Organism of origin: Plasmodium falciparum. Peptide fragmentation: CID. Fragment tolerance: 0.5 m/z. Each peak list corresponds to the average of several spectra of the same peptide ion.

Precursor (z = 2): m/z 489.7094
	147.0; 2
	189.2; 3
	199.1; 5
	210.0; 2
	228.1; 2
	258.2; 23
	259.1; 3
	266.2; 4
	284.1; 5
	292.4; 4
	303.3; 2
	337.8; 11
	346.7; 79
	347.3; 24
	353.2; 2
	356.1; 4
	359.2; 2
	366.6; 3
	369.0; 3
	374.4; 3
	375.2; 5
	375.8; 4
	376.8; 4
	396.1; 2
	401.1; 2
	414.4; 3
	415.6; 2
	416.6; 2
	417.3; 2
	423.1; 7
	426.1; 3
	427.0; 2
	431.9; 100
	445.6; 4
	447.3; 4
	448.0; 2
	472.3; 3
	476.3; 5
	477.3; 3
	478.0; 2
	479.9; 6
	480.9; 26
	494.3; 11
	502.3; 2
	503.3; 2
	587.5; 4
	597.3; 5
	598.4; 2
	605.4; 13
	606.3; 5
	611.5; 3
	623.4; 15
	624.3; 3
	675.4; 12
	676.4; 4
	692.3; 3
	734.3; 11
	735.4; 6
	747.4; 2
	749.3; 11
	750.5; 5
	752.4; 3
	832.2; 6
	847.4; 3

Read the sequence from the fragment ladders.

Precursor (2+) at m/z 489.7094: neutral mass 977.404 Da.

The y ladder begins at 19.018 (water plus a proton) and is read from the C-terminus:
y1 147.0: +128.0 = K/Q
y2 284.1: +137.1 = H
y4 494.3: +210.2 = a mass that would fit L/I + P
y5 623.4: +129.1 = E
y7 847.4: +224.0 = a mass that would fit H + S
From the last y ion to the intact peptide (MH+): 131.0 = M

Starting from a proton (1.007), the b series reads from the N-terminus:
b2 189.2: +188.2 = a mass that would fit G + M, or S + T
b? 356.1: +166.9 = residues not identified by this step
b? 832.2: +476.1 = residues not identified by this step
From the last b ion up to MH+ less water: 128.2 = K/Q

From b 189.2, y 847.4 and the neutral mass: 57.2 = G

Combined: MG(166.9 Da)E(210.2 Da)H(K/Q). These steps give only the mass of each gap.

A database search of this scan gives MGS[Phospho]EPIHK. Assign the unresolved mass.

S[Phospho] accounts for the 166.9 gap (calc. 166.998).
PI accounts for the 210.2 gap (calc. 210.137).
Total: 977.404 Da calculated, 977.404 Da from the precursor.

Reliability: 99%
Fragment annotation: 147.0 [y1], 189.2 [b2], 258.2 [b3-H3PO4], 266.2 [y2-H2O], 284.1 [y2], 337.8 [b3-H2O], 346.7 [y6-H3PO4++], 356.1 [b3], 480.9 [precursor-H2O++], 494.3 [y4], 597.3 [b6-H3PO4], 598.4 [b6-H3PO4 isotope], 605.4 [y5-H2O], 623.4 [y5], 624.3 [y5 isotope], 692.3 [y6-H3PO4], 734.3 [b7-H3PO4], 735.4 [b7-H3PO4 isotope], 749.3 [y7-H3PO4], 832.2 [b7], 847.4 [y7]